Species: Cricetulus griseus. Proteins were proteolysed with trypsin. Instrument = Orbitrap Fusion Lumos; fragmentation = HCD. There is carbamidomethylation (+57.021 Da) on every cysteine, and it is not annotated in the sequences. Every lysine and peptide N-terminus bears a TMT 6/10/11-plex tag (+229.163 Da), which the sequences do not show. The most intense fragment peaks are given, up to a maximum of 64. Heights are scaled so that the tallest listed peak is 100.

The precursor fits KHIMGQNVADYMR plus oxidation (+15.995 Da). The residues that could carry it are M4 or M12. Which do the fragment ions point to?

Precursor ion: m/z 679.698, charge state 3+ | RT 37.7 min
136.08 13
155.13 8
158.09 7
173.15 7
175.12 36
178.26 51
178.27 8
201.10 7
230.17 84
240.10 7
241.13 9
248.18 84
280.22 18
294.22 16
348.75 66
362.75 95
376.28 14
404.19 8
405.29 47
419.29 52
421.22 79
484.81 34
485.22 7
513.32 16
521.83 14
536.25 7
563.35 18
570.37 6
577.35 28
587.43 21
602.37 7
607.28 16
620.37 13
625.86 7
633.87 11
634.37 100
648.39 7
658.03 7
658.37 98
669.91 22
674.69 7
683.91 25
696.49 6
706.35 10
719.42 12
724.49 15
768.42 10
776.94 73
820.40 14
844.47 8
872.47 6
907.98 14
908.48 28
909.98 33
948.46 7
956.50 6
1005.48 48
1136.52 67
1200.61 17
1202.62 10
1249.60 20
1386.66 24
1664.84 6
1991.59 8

The site is M12: KHIMGQNVADYM(+15.99)R. What is seen for b4 2+ at 484.81, b7 2+ at 634.37 and b10 2+ at 776.94 fits M12 and does not fit M4.

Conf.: very strong
Marked peaks: {"136.08": "imm Y", "158.09": "y1-NH3", "175.12": "y1", "230.17": "cleaved tag", "294.22": "b1 2+", "362.75": "b2 2+", "419.29": "b3 2+", "421.22": "y3-CH4SO", "484.81": "b4 2+", "485.22": "y3", "513.32": "b5 2+", "536.25": "y4-CH4SO", "577.35": "b6 2+", "587.43": "b1", "607.28": "y5-CH4SO", "625.86": "b7-NH3 2+", "634.37": "b7 2+", "658.37": "precursor-CH4SO 3+", "683.91": "b8 2+", "696.49": "a2", "706.35": "y6-CH4SO", "719.42": "b9 2+", "724.49": "b2", "768.42": "b10-NH3 2+", "776.94": "b10 2+", "820.40": "y7-CH4SO", "948.46": "y8-CH4SO", "1005.48": "y9-CH4SO", "1136.52": "y10-CH4SO", "1249.60": "y11-CH4SO", "1386.66": "y12-CH4SO"}